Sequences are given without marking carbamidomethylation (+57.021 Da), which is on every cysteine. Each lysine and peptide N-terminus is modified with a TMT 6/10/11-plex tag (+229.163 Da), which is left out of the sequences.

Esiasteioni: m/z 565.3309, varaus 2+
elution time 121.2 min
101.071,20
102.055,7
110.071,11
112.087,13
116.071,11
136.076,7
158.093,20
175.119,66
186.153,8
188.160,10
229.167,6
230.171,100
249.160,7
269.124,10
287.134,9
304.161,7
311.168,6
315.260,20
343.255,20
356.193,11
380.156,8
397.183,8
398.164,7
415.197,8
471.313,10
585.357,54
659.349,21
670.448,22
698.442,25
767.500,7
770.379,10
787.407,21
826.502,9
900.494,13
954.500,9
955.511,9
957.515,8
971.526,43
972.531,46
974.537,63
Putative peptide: LQGGLQER
Estimated probability: 99%
Molecular formula: C45[13C]4H85N14[15N]O15
Calculated mass: 1128.6454 Da
Mass error: +1.6 ppm
Matched intensity: 61%
Species: Mus musculus
Precursor neutral mass: 1128.647 Da
Order not shown by the fragments: none
Peak annotations: 230.171 -> cleaved tag, 175.119 -> y1, 585.357 -> b4, 698.442 -> b5, 670.448 -> a5, 659.349 -> y6, 787.407 -> y7, 315.260 -> a1, 101.071 -> imm. Q, 343.255 -> b1, 158.093 -> y1-17, 112.087 -> imm. R-17, 356.193 -> internal QGGL, 471.313 -> b2, 770.379 -> y7-17, 287.134 -> y2-17, 826.502 -> b6, 415.197 -> y3-17, 102.055 -> imm. E, 304.161 -> y2

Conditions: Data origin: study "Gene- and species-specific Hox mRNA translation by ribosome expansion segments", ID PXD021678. Species: Mus musculus. The sample: strain: C3H/10T1/2; material: cell lysate; extract: 4xS1m aptamer RNA pulldown, RNase A eluate. Proteolytic enzyme: trypsin. Fragmentation: HCD; instrument: LTQ Orbitrap Elite.